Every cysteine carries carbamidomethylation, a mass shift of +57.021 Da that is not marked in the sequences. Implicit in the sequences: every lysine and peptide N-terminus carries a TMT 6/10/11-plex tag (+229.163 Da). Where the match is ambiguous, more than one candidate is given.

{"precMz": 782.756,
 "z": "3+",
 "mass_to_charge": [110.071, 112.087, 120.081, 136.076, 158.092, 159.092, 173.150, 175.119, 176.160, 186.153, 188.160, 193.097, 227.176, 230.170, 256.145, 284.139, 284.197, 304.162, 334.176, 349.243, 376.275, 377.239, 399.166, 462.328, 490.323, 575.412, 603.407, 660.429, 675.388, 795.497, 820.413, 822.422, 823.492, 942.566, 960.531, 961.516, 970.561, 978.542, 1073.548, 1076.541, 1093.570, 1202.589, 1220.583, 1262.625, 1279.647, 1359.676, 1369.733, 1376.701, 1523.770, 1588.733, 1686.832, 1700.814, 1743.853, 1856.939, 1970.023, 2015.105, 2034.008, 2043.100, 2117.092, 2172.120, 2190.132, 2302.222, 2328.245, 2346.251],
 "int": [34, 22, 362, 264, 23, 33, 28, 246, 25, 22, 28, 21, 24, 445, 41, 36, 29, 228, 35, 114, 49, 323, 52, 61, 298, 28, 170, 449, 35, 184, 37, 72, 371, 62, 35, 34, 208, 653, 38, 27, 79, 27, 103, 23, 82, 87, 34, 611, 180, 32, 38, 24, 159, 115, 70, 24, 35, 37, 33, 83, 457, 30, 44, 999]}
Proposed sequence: FLLGYFPWDSTKEER (99%)
Chemical formula: C106[13C]8H166N22[15N]2O29 | Monoisotopic mass: 2345.2462 Da | Intensity explained: 85% | Protein match: TBC1 domain family member 15 (TBC1D15, Q8TC07) | Position in protein: 358-372 | Species: Homo sapiens
Peak identities: immonium R-NH3 at 112.09, immonium F at 120.08, immonium Y at 136.08, y1-NH3 at 158.09, immonium W at 159.09, y1 at 175.12, internal LL at 227.18, intact tag at 230.17, internal PW-CO at 256.15, internal PW at 284.14, internal LLG at 284.20, y2 at 304.16, internal LGY at 334.18, a1 at 349.24, b1 at 377.24, internal PWD at 399.17, a2 at 462.33, b2 at 490.32, a3 at 575.41, b3 at 603.41, b4 at 660.43, internal STKE at 675.39, a5 at 795.50, b5 at 823.49, a6 at 942.57, y6-H2O at 960.53, y6-NH3 at 961.52, b6 at 970.56, y6 at 978.54, y7-NH3 at 1076.54, y7 at 1093.57, y8-NH3 at 1262.63, y8 at 1279.65, y9-NH3 at 1359.68, y9 at 1376.70, y10 at 1523.77, y11 at 1686.83, y12 at 1743.85, y13 at 1856.94, y14 at 1970.02, a13 at 2015.11, b13 at 2043.10, precursor at 2346.25

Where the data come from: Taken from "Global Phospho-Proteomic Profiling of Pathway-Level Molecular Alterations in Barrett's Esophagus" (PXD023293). The sample comes from Homo sapiens. Experimental condition: material: esophageal biopsy; multiplexed: Barrett's esophagus, paired adjacent normal and non-Barrett's control biopsies. Proteins were digested with trypsin. Acquired on Q Exactive HF-X. Note that fragments of known charge are reported as if singly charged.